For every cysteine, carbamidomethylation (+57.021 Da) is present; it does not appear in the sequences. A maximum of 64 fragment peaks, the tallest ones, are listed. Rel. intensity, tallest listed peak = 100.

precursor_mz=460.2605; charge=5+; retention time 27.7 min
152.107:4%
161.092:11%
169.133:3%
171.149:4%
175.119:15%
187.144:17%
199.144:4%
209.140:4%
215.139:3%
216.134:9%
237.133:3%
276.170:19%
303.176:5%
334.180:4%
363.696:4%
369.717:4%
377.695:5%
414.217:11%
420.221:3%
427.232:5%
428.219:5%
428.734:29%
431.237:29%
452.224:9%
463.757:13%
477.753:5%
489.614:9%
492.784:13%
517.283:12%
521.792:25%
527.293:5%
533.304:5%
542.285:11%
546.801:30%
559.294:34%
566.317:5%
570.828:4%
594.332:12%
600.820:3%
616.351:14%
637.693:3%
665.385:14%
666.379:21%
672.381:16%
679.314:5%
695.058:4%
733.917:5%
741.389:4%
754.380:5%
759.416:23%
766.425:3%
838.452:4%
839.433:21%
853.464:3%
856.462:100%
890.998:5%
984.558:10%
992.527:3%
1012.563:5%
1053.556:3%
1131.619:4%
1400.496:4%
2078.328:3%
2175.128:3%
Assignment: LTSSKDKAHVVFKPSLQQQR
How sure: 0.99
PTMs: none | Calculated mass: 2296.2652 Da | Matched intensity: 64% | From protein: Inter-alpha-trypsin inhibitor heavy chain H2 (LOC106609267, A0A1S3SG78) | Precursor neutral mass: 2296.266 Da | Order taken from the database: L1-T2, S3-K5, D6-A8
Fragment ions:
152.107:4% [none]
161.092:11% [none]
169.133:3% [none]
171.149:4% [internal VV-CO]
175.119:15% [y1]
187.144:17% [a2]
199.144:4% [internal VV]
209.140:4% [internal HV-CO]
215.139:3% [b2]
216.134:9% [internal SK]
237.133:3% [internal HV]
276.170:19% [internal FK]
303.176:5% [y2]
334.180:4% [none]
363.696:4% [none]
369.717:4% [none]
377.695:5% [none]
414.217:11% [none]
420.221:3% [y7-NH3^2]
427.232:5% [none]
428.219:5% [none]
428.734:29% [y7^2]
431.237:29% [y3]
452.224:9% [internal DKAH]
463.757:13% [none]
477.753:5% [none]
489.614:9% [y12^3]
492.784:13% [y8^2]
517.283:12% [none]
521.792:25% [none]
527.293:5% [none]
533.304:5% [none]
542.285:11% [none]
546.801:30% [none]
559.294:34% [y4]
566.317:5% [y9^2]
570.828:4% [none]
594.332:12% [y15^3]
600.820:3% [none]
616.351:14% [none]
637.693:3% [none]
665.385:14% [y11^2]
666.379:21% [none]
672.381:16% [y5]
679.314:5% [none]
695.058:4% [y18^3]
733.917:5% [y12^2]
741.389:4% [none]
754.380:5% [none]
759.416:23% [y6]
766.425:3% [precursor^3]
838.452:4% [y7-H2O]
839.433:21% [y7-NH3]
853.464:3% [none]
856.462:100% [y7]
890.998:5% [y15^2]
984.558:10% [y8]
992.527:3% [none]
1012.563:5% [none]
1053.556:3% [none]
1131.619:4% [y9]
1400.496:4% [none]
2078.328:3% [none]
2175.128:3% [none]

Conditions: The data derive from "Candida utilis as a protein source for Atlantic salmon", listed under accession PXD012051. The sample was prepared from Salmo salar. The sample: material: blood plasma. Digestion protease: trypsin. MS instrument: Q Exactive.